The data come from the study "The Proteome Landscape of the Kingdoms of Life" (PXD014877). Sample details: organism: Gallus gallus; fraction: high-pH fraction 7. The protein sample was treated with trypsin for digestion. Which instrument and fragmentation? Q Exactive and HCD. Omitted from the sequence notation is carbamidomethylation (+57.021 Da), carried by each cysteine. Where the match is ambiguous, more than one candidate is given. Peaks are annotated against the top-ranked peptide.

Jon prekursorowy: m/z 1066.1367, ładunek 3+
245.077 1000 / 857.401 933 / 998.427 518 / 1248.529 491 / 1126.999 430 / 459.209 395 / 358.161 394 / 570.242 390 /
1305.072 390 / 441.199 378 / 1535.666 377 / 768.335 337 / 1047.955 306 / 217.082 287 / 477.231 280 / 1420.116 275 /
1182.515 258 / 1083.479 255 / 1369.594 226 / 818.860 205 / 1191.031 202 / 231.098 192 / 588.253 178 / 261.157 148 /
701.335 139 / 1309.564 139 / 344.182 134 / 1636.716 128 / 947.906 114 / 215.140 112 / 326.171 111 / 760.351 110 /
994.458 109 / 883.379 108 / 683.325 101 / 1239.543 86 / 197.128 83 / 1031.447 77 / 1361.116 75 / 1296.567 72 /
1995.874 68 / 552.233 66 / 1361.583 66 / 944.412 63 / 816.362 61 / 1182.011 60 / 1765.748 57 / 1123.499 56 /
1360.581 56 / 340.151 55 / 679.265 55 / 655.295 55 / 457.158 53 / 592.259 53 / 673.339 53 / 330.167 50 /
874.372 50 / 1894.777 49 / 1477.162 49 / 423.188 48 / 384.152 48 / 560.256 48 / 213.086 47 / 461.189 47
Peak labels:
| m/z | ion |
|---|---|
| 261.16 | y2 +NK |
| 477.23 | y4 +SE |
| 592.26 | y5 +D |
| 760.35 | y7 +PA |
| 857.40 | y8 +P |
| 994.46 | y9 +H |
| 1123.50 | y10 +E |
| 1309.56 | y12 +GE |
| 655.30 | y12++ |
| 1535.67 | y14 +PE |
| 768.34 | y14++ |
| 1636.72 | y15 +T |
| 818.86 | y15++ |
| 1765.75 | y16 +E |
| 883.38 | y16++ |
| 1894.78 | y17 +E |
| 947.91 | y17++ |
| 998.43 | y18++ +T |
| 1047.96 | y19++ +V |
| 1083.48 | y20++ +A |
| 1127.00 | y21++ +S |
| 1191.03 | y22++ +Q |
| 1248.53 | y23++ +D |
| 1305.07 | y24++ +L |
| 1369.59 | y25++ +E |
| 1420.12 | y26++ +T |
| 245.08 | b2 +DE |
| 358.16 | b3 +L |
| 459.21 | b4 +T |
| 588.25 | b5 +E |
| 701.34 | b6 +L |
| 816.36 | b7 +D |
| 944.41 | b8 +Q |
| 1031.45 | b9 +S |
| 1360.58 | b25++ |
| 874.37 | y16-H2O++ |
| 1182.01 | y22-H2O++ |
| 1182.52 | y22-NH3++ |
| 1239.54 | y23-H2O++ |
| 1296.57 | y24-NH3++ |
| 340.15 | b3-H2O |
| 441.20 | b4-H2O |
| 570.24 | b5-H2O |
| 683.33 | b6-H2O |
| 217.08 | a2 |
| 330.17 | a3 |
| 560.26 | a5 |
| 673.34 | a6 |
| 197.13 | int LT-H2O |
| 213.09 | int TE-H2O |
| 215.14 | int LT |
| 231.10 | int TE |
| 326.17 | int ELT-H2O |
| 344.18 | int ELT |
| 461.19 | int TEET |
| 679.27 | int PEGEEH |
Proposed peptide: DELTELDQSAVTEETPEGEEHPPADSENK
Probability correct: 0.99
PTMs: none
Molecular formula: C131H202N34O59
Theoretical neutral mass: 3195.3851 Da
Error: +1.0 ppm
Share of listed intensity explained: 96%
Bond coverage: 22 of 28
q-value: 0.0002